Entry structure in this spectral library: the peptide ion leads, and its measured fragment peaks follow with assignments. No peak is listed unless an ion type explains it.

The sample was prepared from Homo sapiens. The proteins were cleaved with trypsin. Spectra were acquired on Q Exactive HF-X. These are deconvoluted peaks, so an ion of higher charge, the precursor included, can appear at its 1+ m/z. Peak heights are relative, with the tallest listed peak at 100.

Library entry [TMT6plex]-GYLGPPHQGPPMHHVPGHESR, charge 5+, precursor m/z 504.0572
• 110.07|100% = Imm-H
• 136.08|6% = Imm-Y
• 158.09|4% = y1-NH3
• 175.12|23% = y1
• 209.14|15% = HV-CO internal
• 230.17|14% = tag ion
• 235.12|6% = PH internal
• 237.13|6% = HV internal
• 262.15|11% = y2
• 264.63|6% = y4^2
• 275.13|4% = HH internal
• 341.67|5% = y6^2
• 391.19|13% = y3
• 422.26|4% = a2
• 450.25|16% = b2
• 476.27|4% = b7^2
• 563.34|8% = b3
• 620.36|55% = b4
• 682.33|63% = y6
• 781.39|6% = y7
• 1136.61|33% = b9
• 1461.75|16% = b12
Probability: 99%